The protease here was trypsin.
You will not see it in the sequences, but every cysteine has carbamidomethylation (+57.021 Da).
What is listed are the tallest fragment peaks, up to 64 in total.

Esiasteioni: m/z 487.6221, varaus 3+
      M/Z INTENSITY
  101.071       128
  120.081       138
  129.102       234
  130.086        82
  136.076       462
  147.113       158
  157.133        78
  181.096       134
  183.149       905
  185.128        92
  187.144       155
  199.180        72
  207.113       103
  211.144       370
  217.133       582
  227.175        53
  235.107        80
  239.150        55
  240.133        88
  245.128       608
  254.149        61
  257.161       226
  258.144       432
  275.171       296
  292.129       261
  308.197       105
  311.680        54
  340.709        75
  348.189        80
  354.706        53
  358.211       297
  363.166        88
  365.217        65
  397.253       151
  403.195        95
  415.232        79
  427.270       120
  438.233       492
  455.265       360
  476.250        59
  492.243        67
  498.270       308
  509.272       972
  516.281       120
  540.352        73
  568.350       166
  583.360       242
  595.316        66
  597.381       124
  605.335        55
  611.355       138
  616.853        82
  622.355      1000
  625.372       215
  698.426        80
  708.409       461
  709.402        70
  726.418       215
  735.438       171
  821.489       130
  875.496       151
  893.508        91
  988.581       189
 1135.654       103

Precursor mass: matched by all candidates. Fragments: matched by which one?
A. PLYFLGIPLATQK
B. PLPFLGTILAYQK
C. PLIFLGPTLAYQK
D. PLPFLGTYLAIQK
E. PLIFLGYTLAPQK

Option: B; peptide: PLPFLGTILAYQK. The matched b and y ions number 3 for A, 14 for B, 7 for C, 10 for D and 3 for E.

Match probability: 99%
Fragment matches:
m/z 147.11: y1
m/z 275.17: y2
m/z 438.23: y3
m/z 509.27: y4
m/z 622.36: y5
m/z 311.68: y5^2
m/z 735.44: y6
m/z 893.51: y8
m/z 211.14: b2
m/z 308.20: b3
m/z 455.27: b4
m/z 568.35: b5
m/z 625.37: b6
m/z 726.42: b7
m/z 129.10: y1-H2O
m/z 130.09: y1-NH3
m/z 257.16: y2-H2O
m/z 258.14: y2-NH3
m/z 492.24: y4-NH3
m/z 875.50: y8-H2O
m/z 988.58: y9-H2O
m/z 1135.65: y10-H2O
m/z 616.85: y11-H2O^2
m/z 708.41: b7-H2O
m/z 821.49: b8-H2O
m/z 183.15: a2
m/z 427.27: a4
m/z 540.35: a5
m/z 698.43: a7
m/z 157.13: internal-LA-CO
m/z 185.13: internal-LA
m/z 199.18: internal-IL-CO
m/z 207.11: internal-AY-CO
m/z 217.13: internal-PF-CO
m/z 227.18: internal-IL
m/z 235.11: internal-AY
m/z 245.13: internal-PF
m/z 292.13: internal-YQ
m/z 348.19: internal-LAY
m/z 358.21: internal-LPF
m/z 363.17: internal-AYQ
m/z 415.23: internal-PFLG
m/z 476.25: internal-LAYQ
m/z 516.28: internal-PFLGT
m/z 101.07: Q immonium
m/z 120.08: F immonium
m/z 136.08: Y immonium